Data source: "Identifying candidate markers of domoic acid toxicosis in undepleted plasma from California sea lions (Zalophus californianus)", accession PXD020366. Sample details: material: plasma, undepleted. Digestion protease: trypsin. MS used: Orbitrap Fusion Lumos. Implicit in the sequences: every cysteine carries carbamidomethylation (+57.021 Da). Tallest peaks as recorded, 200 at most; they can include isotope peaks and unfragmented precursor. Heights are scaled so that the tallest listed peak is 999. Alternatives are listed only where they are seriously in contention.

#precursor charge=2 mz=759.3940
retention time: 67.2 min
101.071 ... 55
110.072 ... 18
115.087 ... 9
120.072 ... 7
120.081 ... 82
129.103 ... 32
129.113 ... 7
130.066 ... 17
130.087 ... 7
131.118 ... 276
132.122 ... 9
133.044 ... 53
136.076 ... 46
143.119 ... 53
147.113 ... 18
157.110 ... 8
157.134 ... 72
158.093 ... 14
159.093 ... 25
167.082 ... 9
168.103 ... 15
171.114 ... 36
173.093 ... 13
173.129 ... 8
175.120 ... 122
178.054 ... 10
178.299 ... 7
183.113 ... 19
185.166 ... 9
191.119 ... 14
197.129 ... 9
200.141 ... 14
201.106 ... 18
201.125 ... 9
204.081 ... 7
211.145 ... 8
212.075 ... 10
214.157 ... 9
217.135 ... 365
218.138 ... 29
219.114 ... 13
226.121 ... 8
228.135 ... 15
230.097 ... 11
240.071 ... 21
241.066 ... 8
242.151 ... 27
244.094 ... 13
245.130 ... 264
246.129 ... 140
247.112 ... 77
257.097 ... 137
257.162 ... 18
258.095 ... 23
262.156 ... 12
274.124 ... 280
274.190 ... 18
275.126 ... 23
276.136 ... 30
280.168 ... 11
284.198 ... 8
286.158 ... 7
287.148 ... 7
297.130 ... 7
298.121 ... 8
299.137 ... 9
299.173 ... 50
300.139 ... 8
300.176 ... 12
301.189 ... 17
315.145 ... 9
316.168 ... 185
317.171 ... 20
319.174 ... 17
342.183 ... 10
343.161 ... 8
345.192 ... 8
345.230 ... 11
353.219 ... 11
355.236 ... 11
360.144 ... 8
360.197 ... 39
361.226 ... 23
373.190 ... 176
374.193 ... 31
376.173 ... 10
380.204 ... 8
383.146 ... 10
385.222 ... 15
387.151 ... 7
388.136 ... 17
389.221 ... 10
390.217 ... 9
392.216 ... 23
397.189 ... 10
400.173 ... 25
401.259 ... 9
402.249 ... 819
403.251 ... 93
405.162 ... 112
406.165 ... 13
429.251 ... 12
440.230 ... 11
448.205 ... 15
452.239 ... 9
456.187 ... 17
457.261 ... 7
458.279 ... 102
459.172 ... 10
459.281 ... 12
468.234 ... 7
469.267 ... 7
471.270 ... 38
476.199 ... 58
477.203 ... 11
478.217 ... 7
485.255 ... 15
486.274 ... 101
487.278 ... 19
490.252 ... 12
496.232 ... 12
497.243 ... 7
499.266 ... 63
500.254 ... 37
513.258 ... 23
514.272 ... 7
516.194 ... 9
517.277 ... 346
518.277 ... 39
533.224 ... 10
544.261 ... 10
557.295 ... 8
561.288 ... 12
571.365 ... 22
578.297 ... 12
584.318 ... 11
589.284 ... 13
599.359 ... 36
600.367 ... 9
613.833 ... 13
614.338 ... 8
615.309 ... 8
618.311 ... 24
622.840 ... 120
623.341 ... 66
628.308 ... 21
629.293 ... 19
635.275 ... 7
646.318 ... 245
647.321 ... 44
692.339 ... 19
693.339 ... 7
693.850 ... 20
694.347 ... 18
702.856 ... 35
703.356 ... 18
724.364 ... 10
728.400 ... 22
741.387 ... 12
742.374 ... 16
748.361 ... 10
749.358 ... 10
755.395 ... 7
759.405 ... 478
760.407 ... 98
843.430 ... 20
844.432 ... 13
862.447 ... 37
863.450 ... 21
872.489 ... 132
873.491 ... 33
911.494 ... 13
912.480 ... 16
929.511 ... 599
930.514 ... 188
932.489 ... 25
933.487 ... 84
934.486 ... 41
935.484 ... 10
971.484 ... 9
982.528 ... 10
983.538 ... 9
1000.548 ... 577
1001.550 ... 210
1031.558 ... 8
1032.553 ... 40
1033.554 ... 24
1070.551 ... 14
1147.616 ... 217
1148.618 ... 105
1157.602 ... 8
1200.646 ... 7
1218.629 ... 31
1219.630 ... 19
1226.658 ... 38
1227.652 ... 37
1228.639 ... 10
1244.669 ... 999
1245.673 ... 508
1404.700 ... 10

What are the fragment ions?
y12: 1244.669
y4: 402.249
y9: 929.511
y10: 1000.548
y12 isotope: 1245.673
int(PF-CO): 217.135
y5: 517.277
b2: 274.124
int(PF): 245.130
y6: 646.318
y11: 1147.616
y10 isotope: 1001.550
y9 isotope: 930.514
int(PFA): 316.168
int(PFAG): 373.190
a2: 246.129
y8: 872.489
y1: 175.120
y12(2+): 622.840
int(CPF): 405.162
y11 isotope: 1148.618
int(PFAGI): 486.274
y4 isotope: 403.251
immonium F: 120.081
y12(2+) isotope: 623.341
int(CPFA): 476.199
immonium C(cam): 133.044
int(GI-CO): 143.119
y6 isotope: 647.321
y5 isotope: 518.277
y12-H2O: 1226.658
y5-NH3: 500.254
y12-H2O isotope: 1227.652
int(GI): 171.114
int(PFAGIL): 599.359
y13(2+): 702.856
y8 isotope: 873.491
int(PFAG) isotope: 374.193
int(FAG): 276.136
int(PF-CO) isotope: 218.138
int(AGI): 242.151
b2 isotope: 275.126
y6-H2O: 628.308
y13-H2O(2+): 693.850
int(PFA) isotope: 317.171
y6-NH3: 629.293
int(PFAGI) isotope: 487.278
y2: 274.190
y2-NH3: 257.162
y13(2+) isotope: 703.356
y13-H2O(2+) isotope: 694.347
y9-NH3: 912.480
y7-NH3: 742.374
int(GAV): 228.135
y4-NH3: 385.222
y1-NH3: 158.093
int(FA-CO): 191.119
int(FA): 219.114
b5: 589.284
int(N[+0.9840]GA): 244.094
int(CPF) isotope: 406.165
y9-H2O: 911.494
y12-H2O(2+): 613.833
a5: 561.288
b7-H2O: 741.387
int(CPFA) isotope: 477.203
int(AGIL): 355.236
y3: 345.230
int(FAGI): 389.221
y13: 1404.700
int(PFAGIL) isotope: 600.367
y1-H2O: 157.110
int(N[+0.9840]GAV): 343.161
y7(2+): 380.204
int(GIL): 284.198
y12-H2O(2+) isotope: 614.338
immonium R: 129.113

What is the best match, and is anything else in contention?
ICPFAGILEN[+0.9840]GAVR, near certain, 99%

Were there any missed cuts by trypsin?
It has none.

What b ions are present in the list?
b2 and b5.

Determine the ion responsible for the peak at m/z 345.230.
m/z 345.230 corresponds to y3, i.e. the last 3 residues (AVR), charge 1+.